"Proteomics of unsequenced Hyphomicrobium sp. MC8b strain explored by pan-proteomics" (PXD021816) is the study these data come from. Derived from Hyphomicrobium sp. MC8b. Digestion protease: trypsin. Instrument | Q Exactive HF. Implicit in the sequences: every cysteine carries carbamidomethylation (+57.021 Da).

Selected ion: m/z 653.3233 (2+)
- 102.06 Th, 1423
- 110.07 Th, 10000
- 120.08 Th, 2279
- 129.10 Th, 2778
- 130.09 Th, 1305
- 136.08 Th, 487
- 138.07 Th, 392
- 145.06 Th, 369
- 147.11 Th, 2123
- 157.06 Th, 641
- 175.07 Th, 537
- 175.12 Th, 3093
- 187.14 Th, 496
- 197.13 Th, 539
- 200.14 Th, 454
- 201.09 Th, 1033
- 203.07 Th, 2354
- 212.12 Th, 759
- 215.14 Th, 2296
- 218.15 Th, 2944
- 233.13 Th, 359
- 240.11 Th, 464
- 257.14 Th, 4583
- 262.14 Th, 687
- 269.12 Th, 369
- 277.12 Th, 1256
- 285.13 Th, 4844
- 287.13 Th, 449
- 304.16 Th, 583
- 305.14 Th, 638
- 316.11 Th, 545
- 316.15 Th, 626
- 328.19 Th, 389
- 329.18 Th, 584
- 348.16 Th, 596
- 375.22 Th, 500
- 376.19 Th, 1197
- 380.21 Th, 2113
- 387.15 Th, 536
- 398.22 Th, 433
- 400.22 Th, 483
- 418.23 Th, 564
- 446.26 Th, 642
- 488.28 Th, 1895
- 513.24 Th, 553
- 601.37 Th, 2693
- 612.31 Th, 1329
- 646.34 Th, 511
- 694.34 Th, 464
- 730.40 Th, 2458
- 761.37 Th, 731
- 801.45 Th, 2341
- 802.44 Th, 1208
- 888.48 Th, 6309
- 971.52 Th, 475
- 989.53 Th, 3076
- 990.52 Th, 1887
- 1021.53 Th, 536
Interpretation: HFIDVFEAEAK (prob. 90%)
Mods: none | Chemical formula: C61H88N14O18 | Calculated mass: 1304.6401 Da | Precursor mass error: -6.2 ppm | Matched intensity: 51% | Cleavages seen: 7 of 10 | Protein: GMP synthase [glutamine-hydrolyzing] (guaA, A0A1I7NJM1) | Protein positions: 304-314 | Order taken from the database: H1-F2, F6-E7, A8-E9
Peaks accounted for:
* 102.06 = imm(E)
* 110.07 = imm(H)
* 120.08 = imm(F)
* 129.10 = y1-H2O
* 130.09 = y1-NH3
* 147.11 = y1
* 200.14 = y2-H2O
* 201.09 = internal EA
* 218.15 = y2
* 257.14 = a2
* 277.12 = internal FE
* 285.13 = b2
* 328.19 = internal IDV
* 329.18 = y3-H2O
* 348.16 = internal FEA
* 376.19 = internal FID
* 380.21 = b3-H2O
* 398.22 = b3
* 400.22 = y4-H2O
* 418.23 = y4
* 513.24 = b4
* 612.31 = b5
* 694.34 = y6
* 1021.53 = y9
Apparently also in the isolation window: SDLTSAELALER [z=2] - y1 175.12, b2 203.07, y2 304.16, b3 316.15, y4 488.28, y5 601.37, y6 730.40, y7 801.45, y8 888.48